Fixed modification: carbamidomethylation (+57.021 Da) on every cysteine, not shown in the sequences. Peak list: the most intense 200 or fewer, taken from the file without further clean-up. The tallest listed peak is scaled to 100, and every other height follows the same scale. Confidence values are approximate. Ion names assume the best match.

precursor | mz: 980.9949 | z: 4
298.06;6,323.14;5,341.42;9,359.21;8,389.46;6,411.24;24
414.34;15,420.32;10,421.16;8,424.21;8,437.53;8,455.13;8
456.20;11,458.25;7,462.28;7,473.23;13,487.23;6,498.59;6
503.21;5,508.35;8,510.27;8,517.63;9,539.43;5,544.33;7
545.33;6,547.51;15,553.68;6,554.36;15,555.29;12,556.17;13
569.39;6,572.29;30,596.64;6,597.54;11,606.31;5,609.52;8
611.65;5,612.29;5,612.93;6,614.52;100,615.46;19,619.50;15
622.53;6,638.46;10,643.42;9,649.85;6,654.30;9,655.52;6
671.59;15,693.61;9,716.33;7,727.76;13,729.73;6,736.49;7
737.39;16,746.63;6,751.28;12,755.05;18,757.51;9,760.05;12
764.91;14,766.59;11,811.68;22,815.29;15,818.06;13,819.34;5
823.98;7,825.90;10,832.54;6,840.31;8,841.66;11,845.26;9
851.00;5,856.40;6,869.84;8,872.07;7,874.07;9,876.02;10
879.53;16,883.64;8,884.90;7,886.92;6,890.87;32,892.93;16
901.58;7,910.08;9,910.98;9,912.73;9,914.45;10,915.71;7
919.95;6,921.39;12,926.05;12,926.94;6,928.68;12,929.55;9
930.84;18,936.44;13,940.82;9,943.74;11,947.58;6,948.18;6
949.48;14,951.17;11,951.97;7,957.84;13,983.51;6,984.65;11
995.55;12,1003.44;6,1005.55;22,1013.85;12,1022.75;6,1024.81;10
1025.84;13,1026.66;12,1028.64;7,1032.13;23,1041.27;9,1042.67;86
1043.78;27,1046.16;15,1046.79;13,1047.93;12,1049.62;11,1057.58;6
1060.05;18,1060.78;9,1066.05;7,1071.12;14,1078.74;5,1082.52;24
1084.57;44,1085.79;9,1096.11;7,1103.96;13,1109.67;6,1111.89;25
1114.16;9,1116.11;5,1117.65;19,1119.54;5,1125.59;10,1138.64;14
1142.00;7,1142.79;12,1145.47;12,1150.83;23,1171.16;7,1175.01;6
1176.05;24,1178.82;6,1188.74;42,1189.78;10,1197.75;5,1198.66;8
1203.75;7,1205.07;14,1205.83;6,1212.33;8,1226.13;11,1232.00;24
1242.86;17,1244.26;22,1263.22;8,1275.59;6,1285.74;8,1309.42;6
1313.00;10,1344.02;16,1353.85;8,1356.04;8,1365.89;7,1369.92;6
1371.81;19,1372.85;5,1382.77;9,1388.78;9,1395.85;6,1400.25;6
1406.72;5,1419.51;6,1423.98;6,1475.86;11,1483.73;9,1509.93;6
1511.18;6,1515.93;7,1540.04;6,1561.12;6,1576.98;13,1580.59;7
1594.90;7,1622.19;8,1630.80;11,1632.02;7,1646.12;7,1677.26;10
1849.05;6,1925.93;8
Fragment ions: 614.52 y5 | 841.66 y7 +NI | 928.68 y8 +S | 1042.67 y9 +N | 1242.86 y11 +TV | 1371.81 y12 +E | 755.05 y13^2 +H | 811.68 y14^2 +I | 1013.85 y17^2 +QLY | 890.87 y22^3 | 1084.57 y27^3 | 1188.74 y30^3 +NVV | 359.21 b3 +DNE | 473.23 b4 +N | 572.29 b5 +V | 914.45 b8 +VNE | 1630.80 b14 | 1150.83 b19^2 | 1353.85 y12-H2O | 456.20 b4-NH3 | 654.30 b6-NH3 | 1483.73 b13-H2O | 544.33 a5 | 615.46 y5 13C | 929.55 y8 13C | 1043.78 y9 13C | 1372.85 y12 13C
Putative peptide: DNENVVNEYSSHLEKHQLYIHETVNSNIPTKLR
Match probability: 99%
Molecular formula: C170H266N50O57
Calculated mass: 3919.9453 Da
Error: +1.3 ppm
Explained intensity: 27%
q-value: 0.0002
Neutral mass: 3919.950 Da

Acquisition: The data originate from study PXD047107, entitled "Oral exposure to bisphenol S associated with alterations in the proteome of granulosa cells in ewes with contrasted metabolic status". The sample comes from Ovis aries. Sample details: strain: Ile-de-France; material: granulosa cells from preovulatory follicles; fraction: gel band 1. The protease used was trypsin. These spectra were measured on LTQ Orbitrap Velos. Low-resolution MS/MS; allow 0.5 m/z on fragment masses.